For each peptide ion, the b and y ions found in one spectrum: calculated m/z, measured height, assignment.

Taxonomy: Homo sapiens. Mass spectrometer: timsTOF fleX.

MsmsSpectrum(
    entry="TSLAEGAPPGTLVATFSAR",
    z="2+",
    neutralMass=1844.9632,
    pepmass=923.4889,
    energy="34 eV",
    mz_values=[373.2082, 480.2565, 502.2508, 559.2722, 581.3042, 630.3093, 652.3413, 727.3621, 751.4097, 864.4938, 881.4363, 965.5414, 982.4840, 1119.6157, 1216.6685, 1287.7056, 1344.7271, 1366.7213],
    intensity_values=[0.209, 0.224, 0.217, 0.354, 0.213, 1.000, 0.271, 0.303, 0.202, 0.191, 0.202, 0.047, 0.202, 0.152, 0.426, 0.199, 0.076, 0.076],
    label=["b4", "y4", "b5", "b6", "y5", "b7", "y6", "b8", "y7", "y8", "b10", "y9", "b11", "y11", "y12", "y13", "y14", "b15"]
)

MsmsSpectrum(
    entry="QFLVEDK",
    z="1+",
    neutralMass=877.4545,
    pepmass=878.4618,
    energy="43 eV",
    mz_values=[262.1397, 389.2183, 391.1823, 488.2867, 490.2508, 603.3348, 617.3293, 732.3563],
    intensity_values=[0.472, 0.655, 1.000, 0.500, 0.437, 0.584, 0.500, 0.627],
    label=["y2", "b3", "y3", "b4", "y4", "y5", "b5", "b6"]
)

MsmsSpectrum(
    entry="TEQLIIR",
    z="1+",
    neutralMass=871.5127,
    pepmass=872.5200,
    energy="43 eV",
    mz_values=[359.1561, 472.2402, 514.3712, 585.3243, 642.4297],
    intensity_values=[1.000, 0.844, 0.703, 0.375, 0.922],
    label=["b3", "b4", "y4", "b5", "y5"]
)

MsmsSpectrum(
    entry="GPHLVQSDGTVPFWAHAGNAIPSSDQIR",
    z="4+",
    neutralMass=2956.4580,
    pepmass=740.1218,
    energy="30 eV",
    mz_values=[401.7063, 405.2245, 416.2616, 446.2196, 496.7434, 504.2929, 618.3206, 632.3515, 705.3526, 718.8657, 719.3835, 802.4053, 834.4105, 891.4319, 915.4894, 929.4552, 933.9659, 986.5266, 992.4796, 1021.9952, 1062.5347, 1078.5372, 1091.5480, 1157.5909, 1365.6870],
    intensity_values=[0.340, 0.151, 0.347, 0.212, 0.242, 0.236, 0.151, 0.266, 0.199, 0.155, 0.175, 1.000, 0.162, 0.148, 0.232, 0.226, 0.347, 0.064, 0.074, 0.199, 0.226, 0.165, 0.370, 0.071, 0.135],
    label=["y7^2+", "b4", "y3", "b9^2+", "b10^2+", "b5", "y5", "b6", "y6", "y14^2+", "b7", "y7", "b8", "b9", "y8", "b18^2+", "y17^2+", "y9", "b10", "b20^2+", "y20^2+", "b21^2+", "b11", "y11", "y13"]
)

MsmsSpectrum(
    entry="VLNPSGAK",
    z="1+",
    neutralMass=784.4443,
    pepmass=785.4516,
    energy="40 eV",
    mz_values=[424.2554, 459.2562, 568.3090, 639.3461, 686.3832],
    intensity_values=[0.323, 1.000, 0.917, 0.573, 0.729],
    label=["b4", "y5", "b6", "b7", "y7"]
)

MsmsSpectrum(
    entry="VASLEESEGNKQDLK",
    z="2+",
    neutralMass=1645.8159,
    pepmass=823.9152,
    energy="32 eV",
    mz_values=[371.2289, 629.3141, 802.4418, 845.3887, 902.4102, 1018.5164, 1276.6016, 1389.6857],
    intensity_values=[0.926, 0.305, 0.705, 0.221, 0.147, 1.000, 0.242, 0.337],
    label=["b4", "b6", "y7", "b8", "b9", "y9", "y11", "y12"]
)

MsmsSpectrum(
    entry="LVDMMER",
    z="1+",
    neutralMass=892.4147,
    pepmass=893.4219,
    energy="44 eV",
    mz_values=[328.1867, 435.2020, 459.2272, 566.2425, 681.2695],
    intensity_values=[1.000, 0.096, 0.319, 0.649, 0.489],
    label=["b3", "y3", "b4", "y4", "y5"]
)

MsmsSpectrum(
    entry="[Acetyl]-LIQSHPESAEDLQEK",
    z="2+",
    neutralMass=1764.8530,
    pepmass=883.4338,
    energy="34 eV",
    mz_values=[718.3882, 761.3676, 832.4047, 934.4629, 1048.4794],
    intensity_values=[0.339, 0.669, 1.000, 0.759, 0.544],
    label=["b6", "y6", "y7", "b8", "y9"]
)

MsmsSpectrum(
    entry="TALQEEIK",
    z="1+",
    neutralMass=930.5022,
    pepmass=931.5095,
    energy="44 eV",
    mz_values=[389.2395, 414.2347, 518.2820, 543.2773, 672.3199, 759.4247, 785.4040, 830.4618],
    intensity_values=[0.895, 1.000, 0.343, 0.409, 0.457, 0.686, 0.181, 0.248],
    label=["y3", "b4", "y4", "b5", "b6", "y6", "b7", "y7"]
)

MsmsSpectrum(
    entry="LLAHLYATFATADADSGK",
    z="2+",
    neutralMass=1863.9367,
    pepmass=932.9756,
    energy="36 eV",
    mz_values=[435.2714, 548.3555, 592.2573, 711.4188, 764.3421, 782.4559, 883.5036, 982.4476, 1154.5325, 1317.5957, 1430.6798],
    intensity_values=[0.489, 0.656, 1.000, 0.633, 0.567, 0.855, 0.855, 0.344, 0.433, 0.244, 0.244],
    label=["b4", "b5", "y6", "b6", "y8", "b7", "b8", "y10", "y12", "y13", "y14"]
)